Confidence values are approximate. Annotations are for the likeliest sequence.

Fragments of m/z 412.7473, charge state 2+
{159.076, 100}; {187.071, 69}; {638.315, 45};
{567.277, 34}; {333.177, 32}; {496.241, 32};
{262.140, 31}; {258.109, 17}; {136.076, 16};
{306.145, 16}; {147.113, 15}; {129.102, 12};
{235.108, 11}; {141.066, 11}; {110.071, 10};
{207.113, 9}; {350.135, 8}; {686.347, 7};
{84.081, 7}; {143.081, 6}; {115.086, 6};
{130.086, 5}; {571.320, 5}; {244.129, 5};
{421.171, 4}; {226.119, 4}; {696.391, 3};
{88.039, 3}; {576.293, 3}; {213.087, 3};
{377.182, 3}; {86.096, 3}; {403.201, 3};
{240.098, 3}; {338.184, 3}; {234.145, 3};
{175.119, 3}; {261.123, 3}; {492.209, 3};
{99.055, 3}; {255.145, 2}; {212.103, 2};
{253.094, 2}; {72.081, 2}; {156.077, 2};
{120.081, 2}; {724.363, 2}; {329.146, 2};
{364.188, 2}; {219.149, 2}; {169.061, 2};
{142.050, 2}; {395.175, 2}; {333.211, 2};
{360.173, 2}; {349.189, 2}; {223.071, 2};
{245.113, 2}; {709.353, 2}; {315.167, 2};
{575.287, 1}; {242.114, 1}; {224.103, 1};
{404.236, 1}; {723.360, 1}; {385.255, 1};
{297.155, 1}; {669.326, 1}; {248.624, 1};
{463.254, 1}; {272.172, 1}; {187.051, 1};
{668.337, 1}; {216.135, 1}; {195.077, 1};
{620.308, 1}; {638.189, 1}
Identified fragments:
- 136.076: immonium Y
- 147.113: y1
- 129.102: y1-H2O
- 84.081: immonium K-NH3
- 130.086: y1-NH3
- 696.391: y6
- 86.096: immonium L/I
- 234.145: y2
- 72.081: immonium V
- 333.211: y3
- 404.236: precursor-NH3^2
- 216.135: b2
Peptide candidates:
- KSYIVSK | 90%
Elemental formula: C38H65N9O11
Theoretical neutral mass: 823.4804 Da
Share of listed intensity explained: 11%
Bond coverage: 5 of 6
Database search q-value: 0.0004
Order not fixed by the main ion series: Y3-I4
Apparently also in the isolation window: DAAAYADK (2+), giving b2 187.071, b3 258.109, y2 262.140, b4 329.146, y3 333.177, b5 492.209, y4 496.241, y5 567.277, y6 638.315, y7 709.353

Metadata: Yeast (Saccharomyces cerevisiae) strains expressing HA-tagged Tom40 or a Tom40-18 variant were compared with a pdr5-deletion strain carrying the empty p426-ADH vector, four replicates each. The design likely probes proteins associated with the mitochondrial outer membrane translocase Tom40. The enzyme used for digestion was trypsin. Note that fragmentation was by HCD.